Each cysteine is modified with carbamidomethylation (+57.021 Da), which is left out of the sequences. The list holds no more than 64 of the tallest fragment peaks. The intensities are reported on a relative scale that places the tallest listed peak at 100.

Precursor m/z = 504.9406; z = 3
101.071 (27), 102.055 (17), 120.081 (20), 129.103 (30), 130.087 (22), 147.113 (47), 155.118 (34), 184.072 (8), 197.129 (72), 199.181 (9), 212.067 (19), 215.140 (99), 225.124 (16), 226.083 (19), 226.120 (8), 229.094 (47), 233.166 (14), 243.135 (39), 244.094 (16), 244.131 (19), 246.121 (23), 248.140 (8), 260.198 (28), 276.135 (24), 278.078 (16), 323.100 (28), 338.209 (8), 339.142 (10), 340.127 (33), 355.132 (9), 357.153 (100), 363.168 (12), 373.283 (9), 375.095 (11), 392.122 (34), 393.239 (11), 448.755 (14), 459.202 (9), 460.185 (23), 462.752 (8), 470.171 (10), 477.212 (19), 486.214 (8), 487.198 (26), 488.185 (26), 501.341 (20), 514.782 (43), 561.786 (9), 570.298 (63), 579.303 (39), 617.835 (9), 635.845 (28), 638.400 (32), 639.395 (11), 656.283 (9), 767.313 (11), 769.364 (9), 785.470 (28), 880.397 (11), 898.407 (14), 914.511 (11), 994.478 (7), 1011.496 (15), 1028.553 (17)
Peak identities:
imm Q 101.071
a1 102.055
imm F 120.081
y1-H2O 129.103
y1-NH3 130.087
y1 147.113
a2 215.140
b2-H2O 225.124
internal EN-H2O 226.083
b2 243.135
internal EN 244.094
y2 260.198
b3-H2O 338.209
y3 373.283
y6++ 393.239
y7-H2O++ 448.755
y4 501.341
y8++ 514.782
y9-H2O++ 570.298
y9++ 579.303
y10++ 635.845
y5 638.400
y6 785.470
y7 914.511
y8 1028.553
Potential peptides:
* ELLENEFHQILK, probability 0.99
Modified residues: none | Formula: C69H109N17O21 | Precursor error: +1.0 ppm | Taxon: Homo sapiens

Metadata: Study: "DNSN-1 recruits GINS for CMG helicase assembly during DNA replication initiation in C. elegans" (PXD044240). Origin (species): Caenorhabditis elegans. Recorded for this sample: material: embryo extract; extract: immunoprecipitation of GFP- or TAP-tagged protein. Proteolytic enzyme: trypsin. Run on Q Exactive.